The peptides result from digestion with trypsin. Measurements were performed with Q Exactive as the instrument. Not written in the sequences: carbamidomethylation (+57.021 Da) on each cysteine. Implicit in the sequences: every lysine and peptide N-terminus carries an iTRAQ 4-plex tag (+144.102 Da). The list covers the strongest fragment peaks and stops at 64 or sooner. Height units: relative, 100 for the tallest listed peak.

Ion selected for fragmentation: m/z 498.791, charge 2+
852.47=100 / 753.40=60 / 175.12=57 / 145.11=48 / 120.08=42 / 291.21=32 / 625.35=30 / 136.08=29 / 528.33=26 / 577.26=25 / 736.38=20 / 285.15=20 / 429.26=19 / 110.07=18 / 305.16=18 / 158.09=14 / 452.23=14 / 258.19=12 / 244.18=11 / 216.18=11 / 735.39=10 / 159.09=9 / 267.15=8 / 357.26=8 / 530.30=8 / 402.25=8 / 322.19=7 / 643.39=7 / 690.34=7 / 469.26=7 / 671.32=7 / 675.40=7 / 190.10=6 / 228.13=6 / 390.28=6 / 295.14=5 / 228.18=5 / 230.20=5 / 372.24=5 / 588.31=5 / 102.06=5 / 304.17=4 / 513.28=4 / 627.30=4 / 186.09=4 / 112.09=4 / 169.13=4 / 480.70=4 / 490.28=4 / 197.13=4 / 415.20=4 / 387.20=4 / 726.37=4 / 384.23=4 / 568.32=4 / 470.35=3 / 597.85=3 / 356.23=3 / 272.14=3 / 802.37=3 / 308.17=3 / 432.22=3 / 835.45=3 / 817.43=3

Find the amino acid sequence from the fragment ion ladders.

Given a precursor m/z of 498.791 and a charge of 2+, the neutral mass equals 995.567 Da.

y series, C-terminal end first, starting from the mass of water plus a proton (19.018):
y1 175.12: +156.10 = R
y2 322.19: +147.07 = F
y3 469.26: +147.07 = F
y4 568.32: +99.06 = V
y5 625.35: +57.03 = G
y6 753.40: +128.05 = Q
Subtracting the last y ion from MH+: 243.17 = V with the terminal +144.10

Take a proton (1.007) as the start and read the b series from the N-terminus:
b1 244.18: +243.17 = V with the terminal +144.10
b2 372.24: +128.06 = Q
b3 429.26: +57.02 = G
b4 528.33: +99.07 = V
b5 675.40: +147.07 = F
MH+ - H2O - last b ion: 303.16 = maybe F + R; order not shown

Matched peptide: VQGVFFR. Calculated mass: 995.567 Da.

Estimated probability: 0.99
Fragment matches: 753.40 -> y6, 175.12 -> y1, 145.11 -> intact tag, 120.08 -> Imm-F, 625.35 -> y5, 528.33 -> b4, 736.38 -> y6-17, 285.15 -> int(QGV), 429.26 -> b3, 305.16 -> y2-17, 158.09 -> y1-17, 452.23 -> y3-17, 244.18 -> b1, 216.18 -> a1, 267.15 -> int(FF-28), 322.19 -> y2, 469.26 -> y3, 675.40 -> b5, 295.14 -> int(FF), 372.24 -> b2, 304.17 -> int(GVF), 186.09 -> int(QG), 112.09 -> Imm-R-17, 490.28 -> parent-17^2+, 568.32 -> y4, 432.22 -> int(QGVF)